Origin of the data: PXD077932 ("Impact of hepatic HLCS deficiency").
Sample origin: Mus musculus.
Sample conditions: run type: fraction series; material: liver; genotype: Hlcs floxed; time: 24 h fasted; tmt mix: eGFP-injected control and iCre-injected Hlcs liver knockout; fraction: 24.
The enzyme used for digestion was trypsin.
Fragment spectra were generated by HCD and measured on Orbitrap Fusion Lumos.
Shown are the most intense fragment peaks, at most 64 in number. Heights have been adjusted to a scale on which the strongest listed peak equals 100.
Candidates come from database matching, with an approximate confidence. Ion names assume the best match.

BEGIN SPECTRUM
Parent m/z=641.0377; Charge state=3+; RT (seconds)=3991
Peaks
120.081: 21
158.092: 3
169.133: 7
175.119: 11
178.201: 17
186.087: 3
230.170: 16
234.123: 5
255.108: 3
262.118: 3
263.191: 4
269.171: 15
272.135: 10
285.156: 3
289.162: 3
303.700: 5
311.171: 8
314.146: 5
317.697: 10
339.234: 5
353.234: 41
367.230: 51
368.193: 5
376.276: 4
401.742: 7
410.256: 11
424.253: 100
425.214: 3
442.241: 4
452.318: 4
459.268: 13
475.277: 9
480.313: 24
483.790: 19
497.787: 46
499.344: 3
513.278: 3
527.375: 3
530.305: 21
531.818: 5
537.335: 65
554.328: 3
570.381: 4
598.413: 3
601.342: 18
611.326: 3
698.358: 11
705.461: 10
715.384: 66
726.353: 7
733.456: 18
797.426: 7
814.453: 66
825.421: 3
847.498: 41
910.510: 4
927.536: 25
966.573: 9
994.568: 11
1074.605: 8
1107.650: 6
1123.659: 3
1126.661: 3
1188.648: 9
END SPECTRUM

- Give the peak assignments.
  175.119 y1 +R, 289.162 y2 +N, 459.268 y4 +GI, 530.305 y5 +A, 601.342 y6 +A, 715.384 y7 +N, 814.453 y8 +V, 927.536 y9 +L, 1074.605 y10 +F, 1188.648 y11 +N, 367.230 b1 +[TMT6plex]-H, 480.313 b2 +L, 537.335 b3 +G, 269.171 b3^2, 317.697 b4^2 +P, 733.456 b5 +V, 847.498 b6 +N, 424.253 b6^2, 994.568 b7 +F, 497.787 b7^2, 1107.650 b8 +L, 554.328 b8^2, 158.092 y1-NH3, 272.135 y2-NH3, 442.241 y4-NH3, 513.278 y5-NH3, 698.358 y7-NH3, 797.426 y8-NH3, 910.510 y9-NH3, 339.234 a1, 452.318 a2, 705.461 a5, 966.573 a7, 186.087 internal NA, 234.123 internal NF-CO, 262.118 internal NF, 285.156 internal VNA, 311.171 internal PVN, 314.146 internal NAAG, 368.193 internal GPVN, 120.081 Imm-F, 230.170 intact tag

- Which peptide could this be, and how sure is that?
  [TMT6plex]-HLGPVNFLVNAAGINR, almost certain

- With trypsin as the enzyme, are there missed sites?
  There are none.

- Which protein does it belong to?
  3-oxoacyl-[acyl-carrier-protein] reductase (Cbr4, Q91VT4), residues 73 to 88.

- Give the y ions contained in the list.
  y1, y2, y4, y5, y6, y7, y8, y9, y10 and y11.

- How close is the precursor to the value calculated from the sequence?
  Against the calculated m/z of 641.0372, the error is +0.8 ppm.